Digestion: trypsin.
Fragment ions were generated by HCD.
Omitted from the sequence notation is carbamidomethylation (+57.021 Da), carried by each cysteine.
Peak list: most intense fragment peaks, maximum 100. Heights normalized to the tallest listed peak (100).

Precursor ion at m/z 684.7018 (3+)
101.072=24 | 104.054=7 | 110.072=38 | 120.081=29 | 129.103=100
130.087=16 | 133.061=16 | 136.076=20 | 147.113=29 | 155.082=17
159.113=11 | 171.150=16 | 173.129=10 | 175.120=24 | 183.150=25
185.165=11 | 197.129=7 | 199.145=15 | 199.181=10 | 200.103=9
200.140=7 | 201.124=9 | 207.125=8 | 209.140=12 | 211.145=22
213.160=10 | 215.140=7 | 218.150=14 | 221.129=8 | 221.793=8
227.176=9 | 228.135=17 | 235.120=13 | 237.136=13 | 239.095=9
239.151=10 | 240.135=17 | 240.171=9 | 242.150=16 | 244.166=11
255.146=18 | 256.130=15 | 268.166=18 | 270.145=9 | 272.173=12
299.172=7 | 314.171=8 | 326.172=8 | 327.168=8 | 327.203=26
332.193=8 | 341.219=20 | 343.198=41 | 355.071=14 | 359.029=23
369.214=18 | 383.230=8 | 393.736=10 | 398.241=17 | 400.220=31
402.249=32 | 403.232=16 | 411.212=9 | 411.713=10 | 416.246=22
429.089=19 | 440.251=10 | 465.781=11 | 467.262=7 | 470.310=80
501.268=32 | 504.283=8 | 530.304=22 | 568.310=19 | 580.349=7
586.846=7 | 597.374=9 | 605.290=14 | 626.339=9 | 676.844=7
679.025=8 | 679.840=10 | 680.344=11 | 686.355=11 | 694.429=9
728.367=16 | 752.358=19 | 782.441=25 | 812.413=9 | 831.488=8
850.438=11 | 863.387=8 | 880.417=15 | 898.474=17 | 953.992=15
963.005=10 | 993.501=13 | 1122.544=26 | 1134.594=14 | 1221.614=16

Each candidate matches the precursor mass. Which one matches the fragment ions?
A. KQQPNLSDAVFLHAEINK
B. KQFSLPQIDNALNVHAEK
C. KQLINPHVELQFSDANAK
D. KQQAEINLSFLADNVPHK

The answer is C. Tally of matched b and y ions: 2 for A, 2 for B, 20 for C and 3 for D.

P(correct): 98%
Peak annotations: 101.072 is imm Q | 110.072 is imm H | 120.081 is imm F | 129.103 is y1-H2O | 130.087 is y1-NH3 | 147.113 is y1 | 200.140 is y2-H2O | 201.124 is y2-NH3 | 218.150 is y2 | 239.151 is b2-H2O | 240.135 is b2-NH3 | 332.193 is y3 | 341.219 is internal-LIN | 403.232 is y4 | 416.246 is b7 2+ | 465.781 is b8 2+ | 530.304 is b9 2+ | 580.349 is b5-NH3 | 586.846 is b10 2+ | 597.374 is b5 | 605.290 is y6 | 679.025 is precursor-NH3 3+ | 679.840 is y12 2+ | 680.344 is y12 2+ isotope | 694.429 is b6 | 728.367 is y13 2+ | 752.358 is y7 | 831.488 is b7 | 863.387 is y8-NH3 | 880.417 is y8 | 898.474 is y16 2+ | 953.992 is y17-NH3 2+ | 993.501 is y9 | 1122.544 is y10 | 1221.614 is y11